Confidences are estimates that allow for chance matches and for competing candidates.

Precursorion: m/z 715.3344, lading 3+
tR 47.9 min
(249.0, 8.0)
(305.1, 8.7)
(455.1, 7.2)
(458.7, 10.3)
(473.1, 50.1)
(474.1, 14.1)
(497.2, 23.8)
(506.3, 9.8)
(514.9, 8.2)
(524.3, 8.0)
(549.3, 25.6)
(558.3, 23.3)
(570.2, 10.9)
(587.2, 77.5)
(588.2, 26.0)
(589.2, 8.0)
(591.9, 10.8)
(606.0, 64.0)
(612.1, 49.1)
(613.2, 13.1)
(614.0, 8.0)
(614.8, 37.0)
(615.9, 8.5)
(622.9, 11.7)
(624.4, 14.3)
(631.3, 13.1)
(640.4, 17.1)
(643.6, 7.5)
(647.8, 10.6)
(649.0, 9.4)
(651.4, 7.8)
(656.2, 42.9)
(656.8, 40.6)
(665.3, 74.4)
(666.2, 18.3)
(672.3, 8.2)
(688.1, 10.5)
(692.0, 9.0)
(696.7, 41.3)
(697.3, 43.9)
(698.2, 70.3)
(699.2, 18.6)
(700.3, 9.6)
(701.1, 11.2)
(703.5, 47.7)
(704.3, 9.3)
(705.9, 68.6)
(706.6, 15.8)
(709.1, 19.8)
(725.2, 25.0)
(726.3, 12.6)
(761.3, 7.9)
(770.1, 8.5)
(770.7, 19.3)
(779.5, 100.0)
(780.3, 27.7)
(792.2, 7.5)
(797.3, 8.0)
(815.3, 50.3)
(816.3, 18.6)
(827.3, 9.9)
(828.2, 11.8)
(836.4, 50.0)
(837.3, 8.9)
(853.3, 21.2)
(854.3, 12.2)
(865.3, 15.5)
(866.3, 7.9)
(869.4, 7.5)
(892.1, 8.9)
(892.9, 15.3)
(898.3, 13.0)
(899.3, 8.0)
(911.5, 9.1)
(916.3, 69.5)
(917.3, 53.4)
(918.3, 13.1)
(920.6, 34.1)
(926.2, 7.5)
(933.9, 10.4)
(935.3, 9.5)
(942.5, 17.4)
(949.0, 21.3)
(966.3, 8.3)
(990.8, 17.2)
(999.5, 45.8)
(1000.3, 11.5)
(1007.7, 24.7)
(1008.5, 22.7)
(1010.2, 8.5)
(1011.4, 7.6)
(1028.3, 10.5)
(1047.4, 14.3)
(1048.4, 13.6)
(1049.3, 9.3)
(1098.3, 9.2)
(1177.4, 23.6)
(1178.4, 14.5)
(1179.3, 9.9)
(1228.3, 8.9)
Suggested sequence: KMEGDLNEMEIQLN[+0.9840]HANR as its M+1 isotope
Probability: 85%
Other possibilities: something unlisted 15%
Matched intensity: 14% | Bond coverage: 7 of 17 | Precursor neutral mass: 2142.981 Da (M+1 peak)
Explained peaks: 497.2 = y4; 249.0 = y4^2+; 612.1 = y5; 725.2 = y6; 853.3 = y7; 966.3 = y8; 792.2 = y13^2+; 942.5 = y16^2+; 1177.4 = b10; 656.2 = b6-H2O; 709.1 = parent-H2O^3+; 613.2 = y5 isotope; 726.3 = y6 isotope; 854.3 = y7 isotope; 1178.4 = b10 isotope

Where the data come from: Protease used: trypsin. Fragmentation mode: CID. The fragment scans are low resolution (about ±0.5 m/z).